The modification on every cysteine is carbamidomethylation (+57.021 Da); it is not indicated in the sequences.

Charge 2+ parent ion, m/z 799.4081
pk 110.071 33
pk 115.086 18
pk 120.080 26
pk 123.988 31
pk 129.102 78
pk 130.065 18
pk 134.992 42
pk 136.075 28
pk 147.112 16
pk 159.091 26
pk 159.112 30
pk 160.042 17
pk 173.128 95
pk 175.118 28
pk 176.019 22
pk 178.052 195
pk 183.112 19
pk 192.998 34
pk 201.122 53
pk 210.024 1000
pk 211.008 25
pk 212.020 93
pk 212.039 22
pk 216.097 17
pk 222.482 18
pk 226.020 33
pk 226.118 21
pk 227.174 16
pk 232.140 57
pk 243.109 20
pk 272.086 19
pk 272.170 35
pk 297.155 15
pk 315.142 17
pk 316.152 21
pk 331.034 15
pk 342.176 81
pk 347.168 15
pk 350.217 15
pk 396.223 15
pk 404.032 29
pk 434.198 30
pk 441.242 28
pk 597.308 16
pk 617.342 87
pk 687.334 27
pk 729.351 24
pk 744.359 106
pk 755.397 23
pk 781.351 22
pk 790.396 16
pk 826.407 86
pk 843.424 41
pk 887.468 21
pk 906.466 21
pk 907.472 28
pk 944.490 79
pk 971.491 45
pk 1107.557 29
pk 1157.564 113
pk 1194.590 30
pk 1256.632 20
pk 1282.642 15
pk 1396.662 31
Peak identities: 175.118 = y1 +R, 232.140 = y2 +G, 347.168 = y3 +N[Deamidated], 434.198 = y4 +S, 687.334 = y7 +PGV, 744.359 = y8 +G, 843.424 = y9 +V, 971.491 = y10 +Q, 1157.564 = y11 +W, 1256.632 = y12 +V, 342.176 = b3 +VNQ, 441.242 = b4 +V, 826.407 = y9-17, 790.396 = precursor-18^2+, 159.091 = immonium W
Shortlist:
1. VNQVWQVGPGVSN[Deamidated]GR, probability 98%
Mods: deamidation on N13
Elemental formula: C69H108N22O22
Precursor error: +0.5 ppm
Residues the ladder does not order: V1-Q3, P9-V11

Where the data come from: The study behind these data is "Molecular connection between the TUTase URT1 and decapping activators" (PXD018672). The sample derives from Arabidopsis thaliana. Digestion: trypsin.